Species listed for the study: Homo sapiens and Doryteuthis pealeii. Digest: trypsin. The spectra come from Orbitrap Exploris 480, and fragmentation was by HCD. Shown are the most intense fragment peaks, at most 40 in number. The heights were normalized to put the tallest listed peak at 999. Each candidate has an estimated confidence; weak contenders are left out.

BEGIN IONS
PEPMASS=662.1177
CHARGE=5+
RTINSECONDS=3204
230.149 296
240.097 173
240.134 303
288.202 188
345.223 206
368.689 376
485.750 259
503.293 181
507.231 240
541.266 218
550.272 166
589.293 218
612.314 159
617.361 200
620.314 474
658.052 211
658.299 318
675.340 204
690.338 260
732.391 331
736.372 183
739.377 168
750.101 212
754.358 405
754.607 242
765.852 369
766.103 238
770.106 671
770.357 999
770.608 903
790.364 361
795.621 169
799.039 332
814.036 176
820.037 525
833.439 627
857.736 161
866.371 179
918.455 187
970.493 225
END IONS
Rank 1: KTPGSGAHLPNGKAM[+15.9949]LEEEEDEHTDETLVR [probable, 90%]
PTMs: oxidation on M15
Molecular formula: C137H220N40O53S
Calculated mass: 3305.5470 Da
Matched intensity: 32%
Backbone bonds with an ion: 9 of 29
Neutral mass: 3305.552 Da
Residues the ladder does not order: K1-T2, P3-H8, P10-E18, E19-D21, E26-R30
Identified fragments: b2 (230.149); b8 2+ (368.689); y8 2+ (485.750); internal PGSGAH (507.231); y9-H2O 2+ (541.266); y9 2+ (550.272); b18 3+ (612.314); y5 (617.361); y6 (732.391); b8 (736.372); y21 3+ (820.037); y7 (833.439); y22 3+ (857.736); y8 (970.493)